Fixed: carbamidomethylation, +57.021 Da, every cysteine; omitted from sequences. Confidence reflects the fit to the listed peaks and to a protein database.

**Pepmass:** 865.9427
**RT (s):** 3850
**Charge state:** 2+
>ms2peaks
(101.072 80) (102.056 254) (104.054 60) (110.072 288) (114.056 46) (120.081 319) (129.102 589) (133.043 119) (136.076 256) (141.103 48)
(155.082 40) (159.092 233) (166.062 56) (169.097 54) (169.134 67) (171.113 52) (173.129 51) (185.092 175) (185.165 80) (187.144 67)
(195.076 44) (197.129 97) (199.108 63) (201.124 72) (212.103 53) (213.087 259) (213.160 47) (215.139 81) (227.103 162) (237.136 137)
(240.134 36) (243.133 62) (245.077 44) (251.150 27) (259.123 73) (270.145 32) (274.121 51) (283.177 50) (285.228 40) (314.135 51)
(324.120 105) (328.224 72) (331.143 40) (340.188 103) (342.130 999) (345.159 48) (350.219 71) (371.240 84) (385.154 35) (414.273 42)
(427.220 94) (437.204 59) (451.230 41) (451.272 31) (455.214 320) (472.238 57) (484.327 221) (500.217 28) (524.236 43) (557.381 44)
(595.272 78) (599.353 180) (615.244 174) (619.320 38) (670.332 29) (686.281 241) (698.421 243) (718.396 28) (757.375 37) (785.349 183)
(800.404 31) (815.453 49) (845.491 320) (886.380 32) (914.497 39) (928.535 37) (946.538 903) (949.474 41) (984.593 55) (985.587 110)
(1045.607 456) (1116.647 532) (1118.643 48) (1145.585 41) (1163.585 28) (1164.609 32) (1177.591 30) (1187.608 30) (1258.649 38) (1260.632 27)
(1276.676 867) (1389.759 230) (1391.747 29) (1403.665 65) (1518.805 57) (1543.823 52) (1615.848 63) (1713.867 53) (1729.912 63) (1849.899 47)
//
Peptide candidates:
1) DPELCAVTFVDRPVI 0.99
Chemical formula: C77H123N19O24S
Calculated monoisotopic mass: 1729.8709 Da
Precursor mass error: -0.0 ppm
Intensity explained: 69%
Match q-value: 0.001
Protein match: Beta-galactosidase (GLB1, P16278)
Location: 630-644
Organism: Homo sapiens
Neutral mass: 1729.871 Da
Stretches of unproven order: P13-V14
Fragment annotation:
102.056 imm. E
120.081 imm. F
133.043 imm. C(cam)
169.134 internal-PV-CO
171.113 internal-AV
173.129 internal-VT-CO
185.092 a2
195.076 b2-H2O
197.129 internal-PV
199.108 internal-PE-CO
201.124 internal-VT
213.087 b2
213.160 y2-H2O
215.139 internal-EL-CO
227.103 internal-PE
243.133 internal-EL
274.121 internal-LC
314.135 a3
324.120 b3-H2O
328.224 y3
331.143 internal-CAV
340.188 internal-PEL
342.130 b3
345.159 internal-LCA
427.220 a4
437.204 b4-H2O
455.214 b4
484.327 y4
500.217 internal-PELC
599.353 y5
615.244 b5
686.281 b6
698.421 y6
785.349 b7
800.404 b14 2+
845.491 y7
928.535 y8-H2O
946.538 y8
1045.607 y9
1116.647 y10
1276.676 y11
1389.759 y12
1403.665 b12
1518.805 y13
1615.848 y14

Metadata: The sample originates from Homo sapiens. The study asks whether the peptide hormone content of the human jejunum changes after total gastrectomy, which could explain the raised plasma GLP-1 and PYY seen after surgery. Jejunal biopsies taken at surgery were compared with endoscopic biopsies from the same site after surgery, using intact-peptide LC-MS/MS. Sample conditions: material: jejunum biopsy tissue; extract: peptides, guanidine HCl homogenate, acetonitrile precipitation, HLB solid phase extraction, reduced and alkylated. The analysis was done without digesting the sample with a protease. For these measurements the instrument was Q Exactive.